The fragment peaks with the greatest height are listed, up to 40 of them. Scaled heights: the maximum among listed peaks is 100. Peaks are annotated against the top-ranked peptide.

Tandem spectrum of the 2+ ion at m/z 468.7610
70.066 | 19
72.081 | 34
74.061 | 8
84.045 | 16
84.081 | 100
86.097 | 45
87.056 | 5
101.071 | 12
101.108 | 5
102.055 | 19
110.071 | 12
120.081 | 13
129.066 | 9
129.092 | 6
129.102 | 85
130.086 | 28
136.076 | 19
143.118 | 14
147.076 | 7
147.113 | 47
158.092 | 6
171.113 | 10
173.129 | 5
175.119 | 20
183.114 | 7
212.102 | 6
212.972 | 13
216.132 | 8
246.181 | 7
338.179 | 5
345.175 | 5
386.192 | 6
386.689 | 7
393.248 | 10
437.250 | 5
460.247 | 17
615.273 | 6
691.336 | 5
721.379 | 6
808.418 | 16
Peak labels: 84.081 imm(K-NH3), 129.102 y1-H2O, 147.113 y1, 72.081 imm(V), 130.086 y1-NH3, 460.247 precursor-NH3 2+, 808.418 y7, 120.081 imm(F), 393.248 y3, 216.132 b2, 246.181 y2, 721.379 y6, 691.336 b6, 101.108 a1, 87.056 imm(N)
Ranked matches:
#1 KSNVDFVK, near certain
Mods: none | Monoisotopic mass: 935.5076 Da | Backbone bonds with an ion: 5 of 7 | Stretches of unproven order: N3-D5

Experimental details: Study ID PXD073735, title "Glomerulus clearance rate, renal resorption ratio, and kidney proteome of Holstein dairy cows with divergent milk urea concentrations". Taxon: Bos taurus. Sample conditions: strain: German Holstein; material: kidney cortex and medulla; medium: total mixed ration, 15% crude protein. The protein sample was treated with trypsin for digestion. These spectra were measured on Q Exactive HF.